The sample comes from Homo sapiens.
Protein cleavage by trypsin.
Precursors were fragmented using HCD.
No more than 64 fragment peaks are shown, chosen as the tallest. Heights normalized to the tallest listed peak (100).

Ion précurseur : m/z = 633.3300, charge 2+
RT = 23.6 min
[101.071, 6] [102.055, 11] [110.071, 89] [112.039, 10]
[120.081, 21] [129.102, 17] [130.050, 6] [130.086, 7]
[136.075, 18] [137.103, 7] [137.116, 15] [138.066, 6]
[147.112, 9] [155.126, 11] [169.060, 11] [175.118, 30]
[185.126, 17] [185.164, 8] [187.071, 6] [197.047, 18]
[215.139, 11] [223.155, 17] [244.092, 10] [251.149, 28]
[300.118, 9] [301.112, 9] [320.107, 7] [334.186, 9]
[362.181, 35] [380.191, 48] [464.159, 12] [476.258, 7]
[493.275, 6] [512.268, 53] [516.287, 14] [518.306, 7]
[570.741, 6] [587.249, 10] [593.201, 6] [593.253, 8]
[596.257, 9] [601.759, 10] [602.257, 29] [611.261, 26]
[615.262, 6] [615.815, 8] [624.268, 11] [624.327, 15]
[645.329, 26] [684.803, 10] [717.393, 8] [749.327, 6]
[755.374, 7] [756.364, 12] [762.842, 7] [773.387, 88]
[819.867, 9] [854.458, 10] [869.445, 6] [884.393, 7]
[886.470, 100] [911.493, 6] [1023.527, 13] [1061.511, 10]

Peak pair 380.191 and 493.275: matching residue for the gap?
The gap is 113.084, which matches leucine or isoleucine (L/I), residue mass 113.084.

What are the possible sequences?
ELHLQENNIR (confidence 99%)

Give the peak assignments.
Q immonium 101.071
a_1 102.055
H immonium 110.071
y_1 175.118
a_2 215.139
int. LH-CO 223.155
int. EN 244.092
int. LH 251.149
b_3-H2O 362.181
b_3 380.191
b_4 493.275
y_8++ 512.268
y_4 516.287
parent-H2O++ 624.327
y_5 645.329
y_6-H2O 755.374
y_6-NH3 756.364
y_6 773.387
y_7-NH3 869.445
y_7 886.470
y_8 1023.527

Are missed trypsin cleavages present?
Missed sites: 0.